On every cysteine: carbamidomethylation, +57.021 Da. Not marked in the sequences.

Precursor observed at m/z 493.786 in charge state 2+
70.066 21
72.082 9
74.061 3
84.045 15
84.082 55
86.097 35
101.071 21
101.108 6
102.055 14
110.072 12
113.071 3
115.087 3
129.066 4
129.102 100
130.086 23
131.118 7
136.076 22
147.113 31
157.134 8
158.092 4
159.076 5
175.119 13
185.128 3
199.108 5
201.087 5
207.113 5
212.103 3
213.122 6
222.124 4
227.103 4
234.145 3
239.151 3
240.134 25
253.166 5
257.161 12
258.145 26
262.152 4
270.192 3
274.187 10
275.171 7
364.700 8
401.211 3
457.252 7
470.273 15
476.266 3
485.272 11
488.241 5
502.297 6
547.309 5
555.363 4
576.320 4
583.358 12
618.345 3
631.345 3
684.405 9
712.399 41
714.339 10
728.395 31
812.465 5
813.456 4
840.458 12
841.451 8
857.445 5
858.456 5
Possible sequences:
1. LRAELEQK (99%)
PTMs: none; Calculated monoisotopic mass: 985.5556 Da; Bond coverage: 5 of 7; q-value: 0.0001; Organism: Myxococcus xanthus; Order not shown by the fragments: L1-R2, A3-E4
Annotated peaks: y(1)-H2O at 129.102 | Imm-K-NH3 at 84.082 | b(6) at 712.399 | Imm-L/I at 86.097 | y(1) at 147.113 | y(2)-NH3 at 258.145 | y(1)-NH3 at 130.086 | Imm-Q at 101.071 | Imm-E-H2O at 84.045 | b(4) at 470.273 | Imm-E at 102.055 | y(2)-H2O at 257.161 | b(5) at 583.358 | b(7) at 840.458 | precursor-NH3 2+ at 485.272 | a(6) at 684.405 | y(2) at 275.171 | Imm-K at 101.108 | a(7) at 812.465 | b(2)-NH3 at 253.166 | a(5) at 555.363 | b(2) at 270.192

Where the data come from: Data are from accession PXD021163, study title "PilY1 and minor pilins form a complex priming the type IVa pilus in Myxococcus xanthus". Sample species: Myxococcus xanthus DK 1622. Recorded for this sample: strain: DK1622 derivative. The digesting enzyme was trypsin. Instrument for these spectra: Q Exactive.